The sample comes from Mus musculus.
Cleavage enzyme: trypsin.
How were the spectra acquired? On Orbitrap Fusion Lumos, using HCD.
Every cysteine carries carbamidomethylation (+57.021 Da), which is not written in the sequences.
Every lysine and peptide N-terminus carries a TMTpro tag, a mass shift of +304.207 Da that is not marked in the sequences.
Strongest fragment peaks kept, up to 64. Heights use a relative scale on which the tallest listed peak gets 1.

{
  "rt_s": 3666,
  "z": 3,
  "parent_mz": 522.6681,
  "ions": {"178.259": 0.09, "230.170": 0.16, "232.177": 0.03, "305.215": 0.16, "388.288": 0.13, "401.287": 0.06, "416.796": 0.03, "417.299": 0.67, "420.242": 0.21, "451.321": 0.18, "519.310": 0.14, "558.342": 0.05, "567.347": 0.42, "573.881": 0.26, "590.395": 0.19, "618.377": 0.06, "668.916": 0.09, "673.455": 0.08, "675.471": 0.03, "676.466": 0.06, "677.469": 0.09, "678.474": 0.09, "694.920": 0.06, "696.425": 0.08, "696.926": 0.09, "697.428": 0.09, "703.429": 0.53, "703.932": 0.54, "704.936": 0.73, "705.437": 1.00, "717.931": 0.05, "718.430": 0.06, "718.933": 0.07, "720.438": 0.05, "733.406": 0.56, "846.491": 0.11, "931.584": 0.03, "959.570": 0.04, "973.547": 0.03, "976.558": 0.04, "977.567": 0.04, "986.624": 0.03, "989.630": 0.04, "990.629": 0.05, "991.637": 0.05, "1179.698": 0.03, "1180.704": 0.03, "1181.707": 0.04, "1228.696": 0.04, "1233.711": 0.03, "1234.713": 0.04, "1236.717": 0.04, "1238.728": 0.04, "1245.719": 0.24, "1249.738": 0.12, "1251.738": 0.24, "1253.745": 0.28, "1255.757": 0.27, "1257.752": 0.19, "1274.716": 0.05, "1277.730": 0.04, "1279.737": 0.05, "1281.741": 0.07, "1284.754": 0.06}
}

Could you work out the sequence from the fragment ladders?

Precursor neutral mass is 1564.982 Da (m/z 522.6681, charge state 3+).

b ladder from the N-terminus, baseline proton = 1.007:
b1 420.242: +419.235 = D with the terminal +304.21
b2 519.310: +99.068 = V
b3 618.377: +99.067 = V
b4 733.406: +115.029 = D
b5 846.491: +113.085 = L/I
b6 959.570: +113.079 = L/I
MH+ less water exceeds the last b ion by 588.41, corresponding to maybe K(+304.21) + R; order not shown

From these steps alone: DVVDLL[gap 588.41]. Leu and Ile weigh the same, so both are written L.

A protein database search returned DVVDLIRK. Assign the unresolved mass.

- RK(tmtpro): calculated 588.403, observed 588.41
Calculated mass 1564.980 Da; observed 1564.982 Da.

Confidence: firm
Marked peaks: 451.32 is y1, 417.30 is y4++, 573.88 is y7++, 420.24 is b1, 519.31 is b2, 618.38 is b3, 733.41 is b4, 846.49 is b5, 959.57 is b6, 558.34 is b7++, 590.40 is y2-NH3, 931.58 is y5-NH3, 305.22 is intact tag